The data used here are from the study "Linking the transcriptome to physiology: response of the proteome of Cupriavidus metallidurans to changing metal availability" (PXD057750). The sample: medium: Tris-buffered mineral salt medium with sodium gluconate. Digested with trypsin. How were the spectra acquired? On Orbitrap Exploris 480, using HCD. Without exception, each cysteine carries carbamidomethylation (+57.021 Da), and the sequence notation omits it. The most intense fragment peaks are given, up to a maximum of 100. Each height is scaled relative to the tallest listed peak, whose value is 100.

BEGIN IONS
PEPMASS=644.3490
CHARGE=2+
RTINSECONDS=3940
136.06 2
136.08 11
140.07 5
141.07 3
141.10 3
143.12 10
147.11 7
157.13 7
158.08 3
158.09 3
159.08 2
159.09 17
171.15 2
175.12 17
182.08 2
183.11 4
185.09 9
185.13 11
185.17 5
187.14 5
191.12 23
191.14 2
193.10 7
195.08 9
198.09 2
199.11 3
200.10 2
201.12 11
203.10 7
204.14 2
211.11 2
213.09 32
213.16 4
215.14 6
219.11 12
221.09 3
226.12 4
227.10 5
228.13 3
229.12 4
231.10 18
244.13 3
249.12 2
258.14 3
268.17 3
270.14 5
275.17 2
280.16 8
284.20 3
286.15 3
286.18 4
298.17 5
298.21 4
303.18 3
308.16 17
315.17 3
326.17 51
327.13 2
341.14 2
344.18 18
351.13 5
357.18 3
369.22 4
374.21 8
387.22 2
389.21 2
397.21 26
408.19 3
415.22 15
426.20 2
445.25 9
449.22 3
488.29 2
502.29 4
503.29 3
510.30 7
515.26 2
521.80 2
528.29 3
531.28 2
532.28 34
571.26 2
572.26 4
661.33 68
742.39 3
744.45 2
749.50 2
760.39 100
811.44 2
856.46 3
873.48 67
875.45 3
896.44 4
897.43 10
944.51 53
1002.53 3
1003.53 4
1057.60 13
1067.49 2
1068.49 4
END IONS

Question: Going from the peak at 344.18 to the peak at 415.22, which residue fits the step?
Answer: The residue mass of alanine (A) is 71.04, which matches the gap of 71.04.

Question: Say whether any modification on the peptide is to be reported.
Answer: None.

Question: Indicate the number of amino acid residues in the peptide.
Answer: A total of 12 residues.

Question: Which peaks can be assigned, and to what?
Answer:
175.12,y1
303.18,y2
374.21,y3
445.25,y4
532.28,y5
661.33,y6
760.39,y7
873.48,y8
944.51,y9
1057.60,y10
231.10,b2
344.18,b3
415.22,b4
158.09,y1-NH3
357.18,y3-NH3
742.39,y7-H2O
856.46,y8-NH3
213.09,b2-H2O
326.17,b3-H2O
397.21,b4-H2O
510.30,b5-H2O
203.10,a2
387.22,a4
141.07,SA-H2O internal
157.13,LA-CO internal
159.08,SA internal
185.13,LA internal
185.17,LV-CO internal
187.14,TL-CO internal
200.10,AQ internal
201.12,VE-CO internal
211.11,VE-H2O internal
213.16,LV internal
215.14,TL internal
229.12,VE internal
284.20,ALV internal
298.21,LAL internal

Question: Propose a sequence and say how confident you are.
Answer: ETLALVESAAQR [confident, 99%]

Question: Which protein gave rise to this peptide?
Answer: Arsenate reductase (yfgD, Q1LHR8), residues 15 to 26.

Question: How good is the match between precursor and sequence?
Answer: m/z calculated: 644.3488. Resulting error: +0.3 ppm.

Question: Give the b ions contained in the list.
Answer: b2, b3 and b4.